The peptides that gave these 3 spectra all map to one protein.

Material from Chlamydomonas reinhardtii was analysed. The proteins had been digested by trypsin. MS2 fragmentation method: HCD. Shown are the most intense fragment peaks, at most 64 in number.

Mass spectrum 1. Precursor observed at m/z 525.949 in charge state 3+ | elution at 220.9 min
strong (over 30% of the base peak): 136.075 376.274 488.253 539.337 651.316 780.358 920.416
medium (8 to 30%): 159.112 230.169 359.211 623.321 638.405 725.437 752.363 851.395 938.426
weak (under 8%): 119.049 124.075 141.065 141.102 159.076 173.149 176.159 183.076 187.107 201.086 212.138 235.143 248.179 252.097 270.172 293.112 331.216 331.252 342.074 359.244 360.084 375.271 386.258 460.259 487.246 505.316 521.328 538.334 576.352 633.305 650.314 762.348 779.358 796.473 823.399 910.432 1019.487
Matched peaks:
* 376.274 = y1+
* 539.337 = y2+
* 270.172 = y2++
* 638.405 = y3+
* 725.437 = y4+
* 796.473 = y5+
* 359.211 = b1+
* 488.253 = b2+
* 651.316 = b3+
* 780.358 = b4+
* 851.395 = b5+
* 938.426 = b6+
* 359.244 = y1-NH3+
* 521.328 = y2-H2O+
* 633.305 = b3-H2O+
* 762.348 = b4-H2O+
* 920.416 = b6-H2O+
* 1019.487 = b7-H2O+
* 331.216 = a1+
* 460.259 = a2+
* 623.321 = a3+
* 752.363 = a4+
* 823.399 = a5+
* 910.432 = a6+
* 141.065 = AS-H2O internal
* 159.076 = AS internal
* 159.112 = SV-CO internal
* 183.076 = EA-H2O internal
* 187.107 = SV internal
* 201.086 = EA internal
* 293.112 = EY internal
* 136.075 = imm(Y)
* 230.169 = whole tag
Sequence: (+229.16)-EEYEASVYK(+229.16)
Estimated confidence: 0.99
Other possibilities: none close

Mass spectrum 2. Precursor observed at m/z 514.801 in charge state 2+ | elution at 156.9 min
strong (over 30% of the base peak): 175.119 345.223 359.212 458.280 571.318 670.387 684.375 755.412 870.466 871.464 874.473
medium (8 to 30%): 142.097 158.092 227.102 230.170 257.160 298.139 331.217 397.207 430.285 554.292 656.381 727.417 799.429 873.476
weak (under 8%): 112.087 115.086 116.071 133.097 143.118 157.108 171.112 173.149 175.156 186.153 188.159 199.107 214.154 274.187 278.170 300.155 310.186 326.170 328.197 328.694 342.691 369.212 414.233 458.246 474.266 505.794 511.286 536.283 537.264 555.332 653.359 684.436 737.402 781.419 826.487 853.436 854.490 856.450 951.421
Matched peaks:
* 175.119 = y1+
* 274.187 = y2+
* 345.223 = y3+
* 474.266 = y4+
* 571.318 = y5+
* 670.387 = y6+
* 359.212 = b1+
* 458.280 = b2+
* 555.332 = b3+
* 684.375 = b4+
* 755.412 = b5+
* 157.108 = y1-H2O+
* 158.092 = y1-NH3+
* 257.160 = y2-NH3+
* 328.197 = y3-NH3+
* 554.292 = y5-NH3+
* 653.359 = y6-NH3+
* 737.402 = b5-H2O+
* 331.217 = a1+
* 430.285 = a2+
* 656.381 = a4+
* 727.417 = a5+
* 505.794 = p-H2O++
* 143.118 = AV-CO internal
* 171.112 = AV internal
* 199.107 = PE-CO internal
* 227.102 = PE internal
* 298.139 = PEA internal
* 300.155 = EAV internal
* 326.170 = VPE internal
* 397.207 = VPEA internal
* 112.087 = imm(R-NH3)
* 230.170 = whole tag
Sequence: (+229.16)-EVPEAVR
Estimated confidence: 0.99
Other possibilities: none close

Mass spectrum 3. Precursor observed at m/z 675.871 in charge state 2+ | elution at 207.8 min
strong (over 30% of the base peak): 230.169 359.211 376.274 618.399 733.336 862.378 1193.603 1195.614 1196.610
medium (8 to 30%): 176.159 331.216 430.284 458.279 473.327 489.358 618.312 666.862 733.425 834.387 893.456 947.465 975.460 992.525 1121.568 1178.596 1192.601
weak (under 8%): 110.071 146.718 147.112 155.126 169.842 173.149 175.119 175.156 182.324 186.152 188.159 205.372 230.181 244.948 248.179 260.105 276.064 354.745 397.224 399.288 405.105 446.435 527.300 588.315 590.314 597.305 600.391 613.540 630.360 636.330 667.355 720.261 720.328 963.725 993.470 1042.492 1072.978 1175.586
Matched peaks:
* 376.274 = y1+
* 489.358 = y2+
* 618.399 = y3+
* 733.425 = y4+
* 893.456 = y5+
* 992.525 = y6+
* 359.211 = b1+
* 458.279 = b2+
* 618.312 = b3+
* 733.336 = b4+
* 862.378 = b5+
* 975.460 = b6+
* 600.391 = y3-H2O+
* 331.216 = a1+
* 430.284 = a2+
* 590.314 = a3+
* 834.387 = a5+
* 947.465 = a6+
* 666.862 = p-H2O++
* 667.355 = p-NH3++
* 260.105 = VC(+57.02) internal
* 276.064 = C(+57.02)D internal
* 405.105 = C(+57.02)DE internal
* 230.169 = whole tag
Sequence: (+229.16)-EVC(+57.02)DELK(+229.16)
Estimated confidence: 0.99
Other possibilities: none close

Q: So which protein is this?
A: Calcium-transporting ATPase (CHLRE_12g505350v5, A0A2K3D2Z5).

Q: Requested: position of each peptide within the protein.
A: EVCDELK (413-419), EEYEASVYK (464-472), EVPEAVR (587-593).

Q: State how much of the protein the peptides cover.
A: Covered: 23 of 1127 residues = 2%.